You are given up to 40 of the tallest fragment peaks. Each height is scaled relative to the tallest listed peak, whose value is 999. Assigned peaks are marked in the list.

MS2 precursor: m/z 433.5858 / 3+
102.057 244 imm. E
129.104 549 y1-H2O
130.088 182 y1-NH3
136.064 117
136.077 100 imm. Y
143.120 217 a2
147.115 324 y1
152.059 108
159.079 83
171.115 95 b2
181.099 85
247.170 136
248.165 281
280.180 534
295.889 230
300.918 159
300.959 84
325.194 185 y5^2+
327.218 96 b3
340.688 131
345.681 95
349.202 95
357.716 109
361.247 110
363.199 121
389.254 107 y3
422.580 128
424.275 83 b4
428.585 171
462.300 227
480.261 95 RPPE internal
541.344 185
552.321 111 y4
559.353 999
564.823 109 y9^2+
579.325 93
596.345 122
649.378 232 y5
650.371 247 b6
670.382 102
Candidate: AVRPPEPYK[+57.0215]GK
Est. probability: 0.75
Neutral mass: 1297.736 Da

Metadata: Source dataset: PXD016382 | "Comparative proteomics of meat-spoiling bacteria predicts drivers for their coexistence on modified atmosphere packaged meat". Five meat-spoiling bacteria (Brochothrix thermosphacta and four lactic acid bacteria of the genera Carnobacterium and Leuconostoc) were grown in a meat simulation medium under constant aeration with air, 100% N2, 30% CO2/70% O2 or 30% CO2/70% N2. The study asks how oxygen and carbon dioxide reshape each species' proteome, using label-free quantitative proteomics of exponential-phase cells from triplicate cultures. Sample details: material: bacterial cells; medium: meat simulation medium; time: exponential growth phase. Protein cleavage by trypsin. Mass spectrometer: Q Exactive HF-X. Fragmentation method: HCD.